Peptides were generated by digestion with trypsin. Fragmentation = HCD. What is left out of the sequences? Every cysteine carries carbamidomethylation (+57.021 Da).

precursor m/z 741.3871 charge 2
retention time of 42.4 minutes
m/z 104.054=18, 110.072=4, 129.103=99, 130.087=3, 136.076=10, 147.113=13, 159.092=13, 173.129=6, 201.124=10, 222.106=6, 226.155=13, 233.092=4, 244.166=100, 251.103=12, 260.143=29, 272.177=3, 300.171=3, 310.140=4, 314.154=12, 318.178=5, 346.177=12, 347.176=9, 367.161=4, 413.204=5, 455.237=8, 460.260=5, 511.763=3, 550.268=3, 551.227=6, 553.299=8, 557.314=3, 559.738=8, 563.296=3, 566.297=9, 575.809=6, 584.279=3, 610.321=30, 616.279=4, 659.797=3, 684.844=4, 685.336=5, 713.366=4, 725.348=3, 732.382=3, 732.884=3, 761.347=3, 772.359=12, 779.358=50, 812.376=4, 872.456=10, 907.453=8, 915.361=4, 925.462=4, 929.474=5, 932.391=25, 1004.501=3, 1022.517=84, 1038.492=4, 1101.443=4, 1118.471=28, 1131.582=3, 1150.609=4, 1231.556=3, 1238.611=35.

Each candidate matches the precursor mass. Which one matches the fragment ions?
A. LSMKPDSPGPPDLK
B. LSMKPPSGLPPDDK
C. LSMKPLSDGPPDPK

It's C: LSMKPLSDGPPDPK. Matching b and y ions: 10 for A, 11 for B and 18 for C.

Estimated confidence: 0.99
Marked peaks: 104.054 [M immonium] | 129.103 [y1-H2O] | 130.087 [y1-NH3] | 147.113 [y1] | 173.129 [a2] | 201.124 [b2] | 226.155 [y2-H2O] | 244.166 [y2] | 260.143 [int MK] | 310.140 [int PPD] | 314.154 [b3-H2O] | 347.176 [int SMK] | 367.161 [int DGPP] | 413.204 [int PLSD] | 460.260 [b4] | 511.763 [y10(2+)] | 553.299 [y5] | 557.314 [b5] | 575.809 [y11(2+)] | 610.321 [y6] | 684.844 [y13(2+)] | 725.348 [y7] | 732.382 [precursor-H2O(2+)] | 732.884 [precursor-H2O(2+) M+1] | 812.376 [y8] | 872.456 [b8] | 907.453 [y9-H2O] | 925.462 [y9] | 929.474 [b9] | 1004.501 [y10-H2O] | 1022.517 [y10] | 1150.609 [y11] | 1238.611 [b12]